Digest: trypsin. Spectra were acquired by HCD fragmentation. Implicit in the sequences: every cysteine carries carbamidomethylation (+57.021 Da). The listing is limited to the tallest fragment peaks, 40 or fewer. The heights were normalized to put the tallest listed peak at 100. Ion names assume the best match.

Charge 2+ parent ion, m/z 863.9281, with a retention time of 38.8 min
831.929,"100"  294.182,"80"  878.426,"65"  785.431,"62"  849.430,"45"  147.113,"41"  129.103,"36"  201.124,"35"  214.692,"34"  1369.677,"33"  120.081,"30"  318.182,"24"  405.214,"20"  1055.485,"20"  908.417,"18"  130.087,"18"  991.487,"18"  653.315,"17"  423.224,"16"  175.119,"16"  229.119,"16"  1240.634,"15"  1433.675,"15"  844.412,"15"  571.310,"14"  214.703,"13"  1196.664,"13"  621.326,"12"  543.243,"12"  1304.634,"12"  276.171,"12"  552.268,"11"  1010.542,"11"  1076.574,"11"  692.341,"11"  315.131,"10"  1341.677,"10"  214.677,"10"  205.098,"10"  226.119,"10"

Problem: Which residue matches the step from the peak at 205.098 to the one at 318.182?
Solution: gap=113.084; residue=leucine or isoleucine (L/I); residue mass=113.084

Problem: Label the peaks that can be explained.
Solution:
147.113: y1
294.182: y2
423.224: y3
552.268: y4
653.315: y5
878.426: y7
205.098: b2
318.182: b3
849.430: b7
1304.634: b11
1433.675: b12
129.103: y1-H2O
130.087: y1-NH3
276.171: y2-H2O
405.214: y3-H2O
785.431: b7-CH4SO
1010.542: b9-CH4SO
1240.634: b11-CH4SO
1369.677: b12-CH4SO
831.929: parent-CH4SO(2+)
226.119: int. PQ
120.081: imm F

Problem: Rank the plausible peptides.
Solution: FGIIM(ox)RDPQTEEFK
Reliability: 99%
Alternative assignments: none close
Apparently also in the isolation window: DLENAQFSEIQM(ox)ER [z=2] - y1 175.119, b2 229.119, b5 543.243, y5 692.341, y7 908.417, y8 1055.485